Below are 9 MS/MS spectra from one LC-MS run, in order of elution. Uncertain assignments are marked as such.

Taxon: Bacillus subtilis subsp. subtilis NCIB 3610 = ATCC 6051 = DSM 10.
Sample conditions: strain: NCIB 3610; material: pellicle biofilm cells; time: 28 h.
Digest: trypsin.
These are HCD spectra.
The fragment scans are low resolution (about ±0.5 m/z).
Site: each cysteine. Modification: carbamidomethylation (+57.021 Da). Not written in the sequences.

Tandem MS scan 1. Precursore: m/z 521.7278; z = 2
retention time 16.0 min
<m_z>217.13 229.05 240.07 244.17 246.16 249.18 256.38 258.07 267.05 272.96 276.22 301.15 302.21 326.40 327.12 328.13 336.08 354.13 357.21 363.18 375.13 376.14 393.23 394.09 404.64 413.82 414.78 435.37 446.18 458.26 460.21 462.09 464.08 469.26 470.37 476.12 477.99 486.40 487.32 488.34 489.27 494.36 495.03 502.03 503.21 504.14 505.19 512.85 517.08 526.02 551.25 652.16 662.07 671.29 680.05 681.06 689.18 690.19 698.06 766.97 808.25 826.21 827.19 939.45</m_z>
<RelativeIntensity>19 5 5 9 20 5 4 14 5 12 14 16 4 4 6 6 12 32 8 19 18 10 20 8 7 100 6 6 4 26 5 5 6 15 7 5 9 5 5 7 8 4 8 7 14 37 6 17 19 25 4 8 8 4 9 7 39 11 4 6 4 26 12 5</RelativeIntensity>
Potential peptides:
  SEHYYSEK - 99%
Labelled peaks:
- y6++, 413.82
- y5, 689.18
- b3, 354.13
- y6, 826.21
- y4, 526.02
- y3, 363.18
- b4, 517.08
- b2, 217.13
- p-H2O++, 512.85
- y2, 276.22
- y2-H2O, 258.07
- y6 M+1, 827.19
- b3-H2O, 336.08
- y5 M+1, 690.19
- b5, 680.05
- b5-H2O, 662.07
- a5, 652.16
- y5-H2O, 671.29
- y6-H2O, 808.25

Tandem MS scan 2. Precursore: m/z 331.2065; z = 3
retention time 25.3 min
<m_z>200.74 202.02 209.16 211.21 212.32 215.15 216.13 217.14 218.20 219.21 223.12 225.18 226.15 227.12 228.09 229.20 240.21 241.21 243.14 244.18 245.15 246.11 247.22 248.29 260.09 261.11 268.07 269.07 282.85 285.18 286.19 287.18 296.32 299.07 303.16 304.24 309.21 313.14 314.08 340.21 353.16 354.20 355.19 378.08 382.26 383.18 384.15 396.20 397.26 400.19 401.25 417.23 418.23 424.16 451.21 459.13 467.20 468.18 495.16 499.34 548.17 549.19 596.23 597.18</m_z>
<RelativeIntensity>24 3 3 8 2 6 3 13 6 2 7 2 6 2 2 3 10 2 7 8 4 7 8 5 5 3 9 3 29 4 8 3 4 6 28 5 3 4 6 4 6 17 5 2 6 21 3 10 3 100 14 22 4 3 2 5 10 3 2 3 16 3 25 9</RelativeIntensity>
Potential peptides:
  PIGKPVPGAR - 99%
Labelled peaks:
- y4, 400.19
- y3, 303.16
- y6, 596.23
- y4++, 200.74
- y4-NH3, 383.18
- y4 M+1, 401.25
- b4, 396.20
- a3, 240.21
- b3, 268.07
- y6 M+1, 597.18
- b2, 211.21
- y2, 246.11
- b4 M+1, 397.26
- y5, 499.34
- y4-NH3 M+1, 384.15

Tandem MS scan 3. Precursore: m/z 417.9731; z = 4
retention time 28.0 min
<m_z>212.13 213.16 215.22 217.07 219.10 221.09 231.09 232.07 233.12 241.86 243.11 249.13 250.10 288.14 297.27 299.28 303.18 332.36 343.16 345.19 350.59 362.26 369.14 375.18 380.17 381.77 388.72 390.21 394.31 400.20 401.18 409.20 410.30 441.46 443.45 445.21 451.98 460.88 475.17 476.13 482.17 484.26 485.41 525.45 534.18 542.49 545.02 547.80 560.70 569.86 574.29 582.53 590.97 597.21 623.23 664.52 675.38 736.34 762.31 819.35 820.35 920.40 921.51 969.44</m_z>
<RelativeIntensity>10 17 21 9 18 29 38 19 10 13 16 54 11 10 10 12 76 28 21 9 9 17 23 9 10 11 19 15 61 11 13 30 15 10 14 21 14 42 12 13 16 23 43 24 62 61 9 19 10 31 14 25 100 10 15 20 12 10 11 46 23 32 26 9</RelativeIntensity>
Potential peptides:
  VIEFPNSSK(+70.04)DIHGR - 85%
Labelled peaks:
- y10++, 590.97
- b7++ or y10+++, 394.31
- y9++, 542.49
- y8++, 485.41
- y3, 369.14
- y11++, 664.52
- b2, 213.16
- y4, 482.17
- y4++, 241.86
- y5++, 299.28
- y5, 597.21
- y8, 969.44

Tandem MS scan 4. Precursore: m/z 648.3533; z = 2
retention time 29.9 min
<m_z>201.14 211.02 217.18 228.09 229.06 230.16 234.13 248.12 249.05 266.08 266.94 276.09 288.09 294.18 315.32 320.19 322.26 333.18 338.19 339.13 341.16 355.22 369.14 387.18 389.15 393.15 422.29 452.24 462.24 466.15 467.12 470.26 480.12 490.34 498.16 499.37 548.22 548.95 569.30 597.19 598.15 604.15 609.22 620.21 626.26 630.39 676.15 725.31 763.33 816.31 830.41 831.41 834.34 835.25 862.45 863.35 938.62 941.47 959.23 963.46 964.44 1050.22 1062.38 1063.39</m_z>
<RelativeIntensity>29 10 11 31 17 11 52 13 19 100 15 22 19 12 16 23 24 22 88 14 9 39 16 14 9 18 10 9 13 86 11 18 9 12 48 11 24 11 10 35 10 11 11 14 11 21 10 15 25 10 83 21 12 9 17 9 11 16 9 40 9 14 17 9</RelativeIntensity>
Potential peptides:
  TVHQPISAEVKS - 99%
Labelled peaks:
- b3, 338.19
- b4, 466.15
- y8, 830.41
- y2, 234.13
- b9, 963.46
- b2, 201.14
- b7, 763.33
- y10++, 548.22
- b3-H2O, 320.19
- y3, 333.18
- y8 M+1, 831.41
- y9-NH3, 941.47
- y6, 620.21
- y4, 462.24
- b8, 834.34
- b4 M+1, 467.12
- b9 M+1, 964.44

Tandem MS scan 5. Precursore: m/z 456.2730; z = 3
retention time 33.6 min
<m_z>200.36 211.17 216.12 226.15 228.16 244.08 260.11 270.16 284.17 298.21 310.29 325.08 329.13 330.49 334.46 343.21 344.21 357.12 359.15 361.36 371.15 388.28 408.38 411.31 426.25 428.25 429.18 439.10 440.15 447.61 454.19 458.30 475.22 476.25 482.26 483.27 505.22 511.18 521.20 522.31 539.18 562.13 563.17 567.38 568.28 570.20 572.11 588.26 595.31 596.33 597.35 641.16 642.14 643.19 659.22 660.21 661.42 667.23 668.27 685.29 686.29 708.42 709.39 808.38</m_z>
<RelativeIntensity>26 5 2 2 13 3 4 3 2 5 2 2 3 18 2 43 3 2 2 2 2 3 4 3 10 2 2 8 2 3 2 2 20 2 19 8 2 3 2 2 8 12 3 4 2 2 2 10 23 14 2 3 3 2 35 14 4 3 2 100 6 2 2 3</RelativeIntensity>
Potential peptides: unknown

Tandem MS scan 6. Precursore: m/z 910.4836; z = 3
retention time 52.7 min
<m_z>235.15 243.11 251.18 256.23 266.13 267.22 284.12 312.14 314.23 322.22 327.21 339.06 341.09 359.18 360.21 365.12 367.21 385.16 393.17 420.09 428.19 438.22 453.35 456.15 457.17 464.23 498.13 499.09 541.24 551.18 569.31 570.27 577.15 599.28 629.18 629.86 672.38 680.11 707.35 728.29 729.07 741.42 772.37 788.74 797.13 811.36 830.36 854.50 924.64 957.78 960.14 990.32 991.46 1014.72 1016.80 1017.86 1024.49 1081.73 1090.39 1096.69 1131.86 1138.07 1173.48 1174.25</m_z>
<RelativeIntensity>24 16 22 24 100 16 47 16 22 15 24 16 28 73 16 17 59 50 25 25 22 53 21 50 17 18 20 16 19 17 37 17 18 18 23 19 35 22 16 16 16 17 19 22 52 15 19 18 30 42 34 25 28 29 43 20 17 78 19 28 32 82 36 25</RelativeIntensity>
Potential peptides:
  PSVTALELAAALHPTPAVCGTPTDLAR - 99%
Labelled peaks:
- b3-H2O, 266.13
- y22++, 1138.07
- y3, 359.18
- b4-H2O, 367.21
- b5-H2O, 438.22
- y15++, 797.13
- b5, 456.15
- b4, 385.16
- b3, 284.12
- y20++, 1016.80
- b6, 569.31
- y23++, 1173.48
- y6, 672.38
- y19++, 960.14
- y18++, 924.64
- y9, 990.32
- y13++, 680.11
- a5, 428.19
- y8, 830.36
- a9, 854.50
- b6 M+1, 570.27
- b6-H2O, 551.18
- b11, 1024.49
- y14++, 728.29
- y3 M+1, 360.21
- b8, 811.36

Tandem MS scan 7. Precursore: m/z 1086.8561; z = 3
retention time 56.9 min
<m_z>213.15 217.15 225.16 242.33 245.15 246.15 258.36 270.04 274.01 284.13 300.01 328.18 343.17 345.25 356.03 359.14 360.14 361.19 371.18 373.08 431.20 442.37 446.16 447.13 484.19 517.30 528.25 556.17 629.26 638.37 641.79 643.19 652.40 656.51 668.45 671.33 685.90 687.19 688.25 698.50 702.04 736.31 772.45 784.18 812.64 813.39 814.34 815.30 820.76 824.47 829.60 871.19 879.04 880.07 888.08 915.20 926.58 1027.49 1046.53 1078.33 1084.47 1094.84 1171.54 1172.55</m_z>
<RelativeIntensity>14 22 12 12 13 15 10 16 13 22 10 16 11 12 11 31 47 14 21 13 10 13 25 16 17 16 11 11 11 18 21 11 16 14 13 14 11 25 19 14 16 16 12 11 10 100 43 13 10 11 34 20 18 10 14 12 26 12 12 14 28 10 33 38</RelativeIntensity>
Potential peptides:
  ETTEGHESPDGYVSWVLAQSGTIPTMISHK via the M+1 peak - 98%
Labelled peaks:
- y7, 813.39
- y7 M+1, 814.34
- b15-H2O++, 829.60
- y11, 1171.54
- y6++, 359.14
- y10, 1084.47
- y8, 926.58
- y2, 284.13
- y3, 371.18
- b8, 871.19
- y4, 484.19
- b12++ or y18+++, 652.40
- b6++, 328.18
- b16++, 888.08
- y9, 1027.49
- b7, 784.18
- y13++, 685.90

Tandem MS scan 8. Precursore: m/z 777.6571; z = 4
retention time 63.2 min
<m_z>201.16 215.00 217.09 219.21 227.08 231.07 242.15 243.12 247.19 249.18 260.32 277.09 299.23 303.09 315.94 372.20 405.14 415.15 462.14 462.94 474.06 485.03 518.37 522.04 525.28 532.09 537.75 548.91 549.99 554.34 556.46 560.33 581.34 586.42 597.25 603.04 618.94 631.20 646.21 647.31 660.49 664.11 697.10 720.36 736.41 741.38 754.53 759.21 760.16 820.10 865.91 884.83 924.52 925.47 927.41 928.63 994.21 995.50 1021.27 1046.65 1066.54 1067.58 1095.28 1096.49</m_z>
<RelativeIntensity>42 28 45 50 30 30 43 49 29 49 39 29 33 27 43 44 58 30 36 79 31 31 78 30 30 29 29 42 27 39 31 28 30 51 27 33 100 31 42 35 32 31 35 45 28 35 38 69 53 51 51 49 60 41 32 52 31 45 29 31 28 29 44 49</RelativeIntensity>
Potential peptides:
  KLLDDMYDTMLEMDGVGLAAPQIGILKR via the M+1 peak - 90%
Labelled peaks:
- y8, 924.52
- y5, 586.42
- y16++, 820.10
- y17++, 884.83
- y9, 995.50
- b2, 242.15
- y8 M+1, 925.47
- y15++, 754.53
- y14++, 697.10
- a9, 1067.58
- b18++, 1021.27
- y10, 1066.54
- y2, 303.09

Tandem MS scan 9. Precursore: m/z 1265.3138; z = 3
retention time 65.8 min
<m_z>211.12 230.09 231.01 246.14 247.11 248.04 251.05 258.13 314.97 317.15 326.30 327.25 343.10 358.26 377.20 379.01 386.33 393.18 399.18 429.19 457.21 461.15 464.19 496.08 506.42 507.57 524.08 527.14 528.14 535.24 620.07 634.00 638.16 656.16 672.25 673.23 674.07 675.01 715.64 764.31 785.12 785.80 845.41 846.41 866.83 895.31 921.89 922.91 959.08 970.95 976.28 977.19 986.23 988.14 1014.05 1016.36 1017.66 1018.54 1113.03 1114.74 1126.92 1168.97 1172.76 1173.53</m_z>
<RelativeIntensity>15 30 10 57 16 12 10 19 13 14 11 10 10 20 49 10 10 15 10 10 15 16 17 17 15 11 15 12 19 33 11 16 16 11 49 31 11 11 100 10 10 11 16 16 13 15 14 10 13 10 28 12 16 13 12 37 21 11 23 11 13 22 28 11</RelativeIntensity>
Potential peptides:
  TQLDCMNIKPSLETPLFVYLPCGVGGGPGGVAFGLK via the M+1 peak - 80%
  TQLDCMN(+0.98)IKPSLETPLFVYLPCGVGGGPGGVAFGLK - 5%
Labelled peaks, taking the likeliest candidate:
- y16++, 715.64
- y12, 1016.36
- y5, 535.24
- b2, 230.09
- b8 or y20++, 976.28
- y14, 1172.76
- y4, 464.19
- y9, 845.41
- y3, 317.15
- b3, 343.10